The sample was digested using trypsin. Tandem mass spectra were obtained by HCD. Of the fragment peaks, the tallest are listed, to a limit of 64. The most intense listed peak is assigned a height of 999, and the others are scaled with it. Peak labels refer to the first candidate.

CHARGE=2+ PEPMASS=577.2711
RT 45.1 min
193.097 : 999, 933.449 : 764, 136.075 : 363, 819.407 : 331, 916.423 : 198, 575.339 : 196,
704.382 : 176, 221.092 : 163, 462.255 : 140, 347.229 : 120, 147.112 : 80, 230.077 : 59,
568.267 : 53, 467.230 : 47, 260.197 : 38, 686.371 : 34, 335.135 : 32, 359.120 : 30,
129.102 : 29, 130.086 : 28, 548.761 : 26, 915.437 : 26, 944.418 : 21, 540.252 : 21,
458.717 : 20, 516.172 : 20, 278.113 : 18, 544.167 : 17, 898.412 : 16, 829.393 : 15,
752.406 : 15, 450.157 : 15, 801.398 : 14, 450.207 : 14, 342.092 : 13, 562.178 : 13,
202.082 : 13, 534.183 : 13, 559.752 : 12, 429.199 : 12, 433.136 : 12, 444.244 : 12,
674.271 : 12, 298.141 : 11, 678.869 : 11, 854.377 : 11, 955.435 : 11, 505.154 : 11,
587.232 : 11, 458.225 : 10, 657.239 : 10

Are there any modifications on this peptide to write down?
Modifications to report: none.

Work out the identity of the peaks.
y1+ +K (147.112), y2+ +L (260.197), y3+ +S (347.229), y4+ +D (462.255), y5+ +L (575.339), y6+ +E (704.382), y7+ +D (819.407), y8+ +N (933.449), y8++ (467.230), y9++ +Y (548.761), b2+ +GY (221.092), b3+ +N (335.135), b4+ +D (450.157), y1-H2O+ (129.102), y1-NH3+ (130.086), y4-H2O+ (444.244), y6-H2O+ (686.371), y7-H2O+ (801.398), y8-H2O+ (915.437), y8-NH3+ (916.423), y8-H2O++ (458.225), y8-NH3++ (458.717), y9-NH3++ (540.252), b4-NH3+ (433.136), b5-NH3+ (562.178), b6-H2O+ (674.271), a2+ (193.097), p-H2O++ (568.267), int ND-CO (202.082), int ND (230.077), int YN (278.113), int NDE (359.120), imm(Y) (136.075)

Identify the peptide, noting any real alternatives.
GYNDELDSLK [near certain, 99%]

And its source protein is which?
Structural maintenance of chromosomes protein (Rt10032_c01g0560, A0A511K862, Rhodotorula toruloides), residues 985 to 994 (shared; other genes: 2).